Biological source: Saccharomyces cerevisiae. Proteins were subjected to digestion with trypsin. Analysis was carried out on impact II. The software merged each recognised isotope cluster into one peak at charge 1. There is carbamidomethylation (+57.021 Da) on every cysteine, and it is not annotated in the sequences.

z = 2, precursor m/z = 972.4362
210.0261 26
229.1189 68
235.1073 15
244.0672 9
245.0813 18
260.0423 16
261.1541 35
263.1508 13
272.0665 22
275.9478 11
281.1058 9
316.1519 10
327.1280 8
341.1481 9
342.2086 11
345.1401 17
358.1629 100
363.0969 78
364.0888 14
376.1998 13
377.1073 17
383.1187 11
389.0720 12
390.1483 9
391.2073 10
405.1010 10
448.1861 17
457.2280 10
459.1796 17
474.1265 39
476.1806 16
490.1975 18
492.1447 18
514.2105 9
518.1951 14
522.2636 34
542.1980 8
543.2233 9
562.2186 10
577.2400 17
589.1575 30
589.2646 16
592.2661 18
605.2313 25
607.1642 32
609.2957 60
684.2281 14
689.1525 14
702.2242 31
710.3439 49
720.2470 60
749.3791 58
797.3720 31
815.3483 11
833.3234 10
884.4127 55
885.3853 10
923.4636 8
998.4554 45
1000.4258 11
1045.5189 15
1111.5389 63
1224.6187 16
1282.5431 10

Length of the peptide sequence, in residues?
Length: 17 residues.

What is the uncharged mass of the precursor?
The m/z less the proton mass (1.00728), all multiplied by 2, is 1942.858 Da.

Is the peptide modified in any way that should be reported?
No, none.

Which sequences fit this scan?
IDECSDLLNSSTSFNNK (99%)

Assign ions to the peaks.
{"b2": 229.12, "SF internal": 235.11, "y2": 261.15, "SDL internal": 316.15, "b3": 358.16, "CSD internal": 363.10, "CSDL internal": 476.18, "a4": 490.20, "b4": 518.20, "y4": 522.26, "y5-NH3": 592.27, "b5": 605.23, "y5": 609.30, "y6": 710.34, "b6": 720.25, "y7": 797.37, "b7": 833.32, "y8": 884.41, "y9": 998.46, "y10": 1111.54, "y11": 1224.62}